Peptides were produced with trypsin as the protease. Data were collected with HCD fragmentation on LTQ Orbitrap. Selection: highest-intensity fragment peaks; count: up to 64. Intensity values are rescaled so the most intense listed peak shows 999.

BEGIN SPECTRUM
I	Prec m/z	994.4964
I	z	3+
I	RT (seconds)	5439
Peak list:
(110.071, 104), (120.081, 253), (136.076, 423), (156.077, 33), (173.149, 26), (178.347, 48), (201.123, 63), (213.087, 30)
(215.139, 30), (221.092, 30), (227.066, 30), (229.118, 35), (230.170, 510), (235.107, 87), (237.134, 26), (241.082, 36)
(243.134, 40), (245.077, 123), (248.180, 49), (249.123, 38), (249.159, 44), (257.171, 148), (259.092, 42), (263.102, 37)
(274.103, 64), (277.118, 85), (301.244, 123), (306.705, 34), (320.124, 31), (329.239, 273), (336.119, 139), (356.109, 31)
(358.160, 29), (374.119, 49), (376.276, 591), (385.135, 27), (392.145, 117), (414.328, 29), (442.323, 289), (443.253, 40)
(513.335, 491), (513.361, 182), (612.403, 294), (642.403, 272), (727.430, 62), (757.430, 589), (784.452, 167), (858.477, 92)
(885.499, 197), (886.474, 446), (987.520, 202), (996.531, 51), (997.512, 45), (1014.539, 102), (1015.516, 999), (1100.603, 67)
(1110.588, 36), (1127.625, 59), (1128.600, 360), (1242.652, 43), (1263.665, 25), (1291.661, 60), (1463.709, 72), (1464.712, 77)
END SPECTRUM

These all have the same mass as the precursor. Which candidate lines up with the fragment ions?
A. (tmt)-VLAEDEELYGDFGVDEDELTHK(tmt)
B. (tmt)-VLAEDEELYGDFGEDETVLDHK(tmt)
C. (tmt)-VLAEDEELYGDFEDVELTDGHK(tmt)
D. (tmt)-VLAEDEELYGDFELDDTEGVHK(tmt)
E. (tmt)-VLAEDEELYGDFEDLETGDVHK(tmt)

Option E. Tally of matched b and y ions: 13 for A, 13 for B, 15 for C, 17 for D and 22 for E.

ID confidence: 99%
Identified fragments:
- 110.071: Imm-H
- 120.081: Imm-F
- 136.076: Imm-Y
- 201.123: int(DL-CO)
- 215.139: int(EL-CO)
- 221.092: int(YG)
- 227.066: int(ED-H2O)
- 229.118: int(DL)
- 230.170: whole tag
- 235.107: int(DF-CO)
- 237.134: int(VH)
- 241.082: int(EE-H2O)
- 243.134: int(EL)
- 245.077: int(ED)
- 249.123: int(FE-CO)
- 257.171: y2++
- 259.092: int(EE)
- 263.102: int(DF)
- 274.103: int(TGD)
- 277.118: int(FE)
- 301.244: a1
- 306.705: y3++
- 320.124: int(GDF)
- 329.239: b1
- 336.119: int(YGD)
- 356.109: int(EDE-H2O)
- 358.160: int(EDL)
- 374.119: int(EDE)
- 376.276: y1
- 392.145: int(DFE)
- 414.328: a2
- 442.323: b2
- 443.253: y6++
- 513.335: y2
- 513.361: b3
- 612.403: y3
- 642.403: b4
- 727.430: y4
- 757.430: b5
- 784.452: y5
- 858.477: a6
- 885.499: y6
- 886.474: b6
- 987.520: a7
- 996.531: y7-H2O
- 997.512: b7-H2O
- 1014.539: y7
- 1015.516: b7
- 1100.603: a8
- 1110.588: b8-H2O
- 1127.625: y8
- 1128.600: b8
- 1242.652: y9
- 1263.665: a9
- 1291.661: b9
- 1463.709: b11
- 1464.712: b11 isotope